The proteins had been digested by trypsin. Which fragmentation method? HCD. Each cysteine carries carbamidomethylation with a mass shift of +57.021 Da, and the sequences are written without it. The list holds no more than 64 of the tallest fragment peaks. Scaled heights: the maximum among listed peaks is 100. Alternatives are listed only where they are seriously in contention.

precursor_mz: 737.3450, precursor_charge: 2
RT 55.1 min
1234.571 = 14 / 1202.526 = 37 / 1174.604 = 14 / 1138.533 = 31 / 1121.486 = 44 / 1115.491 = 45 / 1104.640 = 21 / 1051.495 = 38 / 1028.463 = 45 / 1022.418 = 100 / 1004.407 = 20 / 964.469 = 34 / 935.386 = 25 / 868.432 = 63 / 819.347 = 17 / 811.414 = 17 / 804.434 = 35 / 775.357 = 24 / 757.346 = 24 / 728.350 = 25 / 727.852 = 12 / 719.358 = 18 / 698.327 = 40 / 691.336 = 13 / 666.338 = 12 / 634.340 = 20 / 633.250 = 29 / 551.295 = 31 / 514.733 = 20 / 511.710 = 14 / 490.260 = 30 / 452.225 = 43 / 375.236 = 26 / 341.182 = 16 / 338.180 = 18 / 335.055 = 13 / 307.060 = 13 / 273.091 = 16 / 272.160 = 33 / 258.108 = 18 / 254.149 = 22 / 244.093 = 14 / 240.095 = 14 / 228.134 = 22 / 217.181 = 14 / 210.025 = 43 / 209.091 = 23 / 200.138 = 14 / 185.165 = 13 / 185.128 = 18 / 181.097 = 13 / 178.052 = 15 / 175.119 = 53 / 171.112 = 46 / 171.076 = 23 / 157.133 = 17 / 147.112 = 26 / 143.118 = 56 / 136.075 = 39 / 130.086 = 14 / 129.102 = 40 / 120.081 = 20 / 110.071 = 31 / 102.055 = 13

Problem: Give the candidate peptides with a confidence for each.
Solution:
* GLTSSCGLM(ox)VNYR (confidence 99%)

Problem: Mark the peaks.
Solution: {"imm(Y)": 136.075, "a2": 143.118, "b2": 171.112, "y1": 175.119, "b3-18": 254.149, "b3": 272.160, "y2": 338.180, "b4-18": 341.182, "y3": 452.225, "y8(2+)": 514.733, "y4": 551.295, "y5": 698.327, "y7-64": 804.434, "y6": 811.414, "y7": 868.432, "y8-64": 964.469, "y8": 1028.463, "y9-64": 1051.495, "y9": 1115.491, "y10-64": 1138.533, "y10": 1202.526}